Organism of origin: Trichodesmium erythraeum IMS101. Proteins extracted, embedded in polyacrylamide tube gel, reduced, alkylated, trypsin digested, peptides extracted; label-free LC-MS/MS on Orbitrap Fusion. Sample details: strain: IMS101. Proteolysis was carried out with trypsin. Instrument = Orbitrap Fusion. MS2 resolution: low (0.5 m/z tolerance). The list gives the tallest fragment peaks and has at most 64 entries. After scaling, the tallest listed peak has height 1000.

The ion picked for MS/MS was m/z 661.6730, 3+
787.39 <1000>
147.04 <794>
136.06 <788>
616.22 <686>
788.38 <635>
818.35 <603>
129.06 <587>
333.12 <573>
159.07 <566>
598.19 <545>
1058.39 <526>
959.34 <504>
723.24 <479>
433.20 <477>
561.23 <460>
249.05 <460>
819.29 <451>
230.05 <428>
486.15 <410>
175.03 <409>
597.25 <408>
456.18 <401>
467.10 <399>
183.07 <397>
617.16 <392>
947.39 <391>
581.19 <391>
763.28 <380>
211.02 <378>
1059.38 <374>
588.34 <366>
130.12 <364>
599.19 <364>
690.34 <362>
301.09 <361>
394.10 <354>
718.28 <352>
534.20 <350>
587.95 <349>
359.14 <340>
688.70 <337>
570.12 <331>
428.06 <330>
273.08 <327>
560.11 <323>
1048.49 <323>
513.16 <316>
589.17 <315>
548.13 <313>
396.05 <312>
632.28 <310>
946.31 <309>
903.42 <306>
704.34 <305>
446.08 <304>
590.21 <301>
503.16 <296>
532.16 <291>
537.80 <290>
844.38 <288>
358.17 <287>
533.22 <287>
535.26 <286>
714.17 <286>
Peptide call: EGGDSGIPIVVGDPASVSAQK
Confidence: almost certain
Close rivals: nothing close
Formula: C84H139N23O32
Theoretical neutral mass: 1981.9956 Da
Precursor mass error: +0.8 ppm
Bonds covered: 10 of 20
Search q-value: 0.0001
Labelled peaks:
  129.06 y1-H2O
  147.04 y1
  159.07 a2
  359.14 b4
  433.20 y4
  446.08 b5
  503.16 b6
  532.16 y5
  616.22 b7
  690.34 y7
  787.39 y8
  788.38 y8 isotope
  959.34 y10